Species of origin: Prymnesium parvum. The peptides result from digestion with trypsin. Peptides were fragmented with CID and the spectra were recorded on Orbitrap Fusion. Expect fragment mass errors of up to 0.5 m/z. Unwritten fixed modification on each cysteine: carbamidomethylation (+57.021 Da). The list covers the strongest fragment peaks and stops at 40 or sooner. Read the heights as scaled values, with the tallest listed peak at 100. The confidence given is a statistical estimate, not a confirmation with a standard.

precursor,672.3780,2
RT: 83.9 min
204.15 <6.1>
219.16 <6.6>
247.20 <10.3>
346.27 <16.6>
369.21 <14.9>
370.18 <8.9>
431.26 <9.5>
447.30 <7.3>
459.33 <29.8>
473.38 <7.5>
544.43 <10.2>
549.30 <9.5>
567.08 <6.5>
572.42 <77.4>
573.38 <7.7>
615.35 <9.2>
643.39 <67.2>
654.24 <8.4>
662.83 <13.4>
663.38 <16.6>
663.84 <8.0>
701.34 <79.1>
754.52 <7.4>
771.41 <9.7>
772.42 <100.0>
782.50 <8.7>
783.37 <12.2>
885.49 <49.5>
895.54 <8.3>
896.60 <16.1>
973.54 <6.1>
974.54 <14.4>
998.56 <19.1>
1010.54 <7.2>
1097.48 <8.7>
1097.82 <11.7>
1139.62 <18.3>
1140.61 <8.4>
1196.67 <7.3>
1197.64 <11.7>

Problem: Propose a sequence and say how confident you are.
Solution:
1. FVVLLAPQEAEK: 99%

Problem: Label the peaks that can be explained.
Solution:
| m/z | ion |
|---|---|
| 219.16 | a(2) |
| 247.20 | b(2) |
| 346.27 | b(3) |
| 431.26 | a(4) |
| 459.33 | b(4) |
| 544.43 | a(5) |
| 549.30 | y(10)++ |
| 572.42 | b(5) |
| 573.38 | b(5) iso1 |
| 643.39 | b(6) |
| 663.38 | precursor-H2O++ |
| 701.34 | y(6) |
| 754.52 | y(7)-H2O |
| 772.42 | y(7) |
| 885.49 | y(8) |
| 998.56 | y(9) |
| 1097.82 | y(10) |
| 1196.67 | y(11) |
| 1197.64 | b(11) |

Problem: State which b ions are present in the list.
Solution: b2, b3, b4, b5, b6 and b11.

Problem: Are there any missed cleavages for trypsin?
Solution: No.

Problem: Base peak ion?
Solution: m/z 772.42 is assigned as y(7), that is, the last 7 residues (APQEAEK), charge 1+.

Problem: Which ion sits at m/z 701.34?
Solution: m/z 701.34 is y(6): the last 6 residues (PQEAEK), charge 1+.